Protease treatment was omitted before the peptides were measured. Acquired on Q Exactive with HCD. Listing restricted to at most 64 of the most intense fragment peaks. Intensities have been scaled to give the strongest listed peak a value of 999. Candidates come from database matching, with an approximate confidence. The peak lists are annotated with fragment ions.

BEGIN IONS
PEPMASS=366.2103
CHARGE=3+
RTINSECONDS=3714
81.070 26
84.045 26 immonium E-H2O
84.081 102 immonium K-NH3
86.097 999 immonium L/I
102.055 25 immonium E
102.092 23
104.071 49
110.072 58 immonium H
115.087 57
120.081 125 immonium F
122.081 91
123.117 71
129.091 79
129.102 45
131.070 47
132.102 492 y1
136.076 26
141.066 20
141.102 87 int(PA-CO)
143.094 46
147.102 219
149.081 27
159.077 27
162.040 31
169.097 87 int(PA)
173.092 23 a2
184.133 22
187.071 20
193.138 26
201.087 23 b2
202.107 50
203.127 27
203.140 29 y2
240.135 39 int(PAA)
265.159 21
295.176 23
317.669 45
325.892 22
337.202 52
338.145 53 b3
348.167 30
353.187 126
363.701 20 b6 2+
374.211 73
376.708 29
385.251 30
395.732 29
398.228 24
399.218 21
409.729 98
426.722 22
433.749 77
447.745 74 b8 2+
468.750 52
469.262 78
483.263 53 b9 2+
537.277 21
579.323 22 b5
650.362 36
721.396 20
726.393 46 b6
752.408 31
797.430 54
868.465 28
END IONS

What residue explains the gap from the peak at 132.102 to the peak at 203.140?
The spacing of 71.038 matches alanine (A), whose residue mass is 71.037.

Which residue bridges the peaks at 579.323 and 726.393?
A gap of 147.070 fits phenylalanine (F), residue mass 147.068.

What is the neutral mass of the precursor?
The neutral mass is 1095.609 Da, from (m/z − 1.00728) × 3.

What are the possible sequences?
AEHKIFPAAL
Reliability: secure
Lower-ranked matches: none close

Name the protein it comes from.
Trifunctional purine biosynthetic protein adenosine-3 (GART, P22102), residues 979 to 988.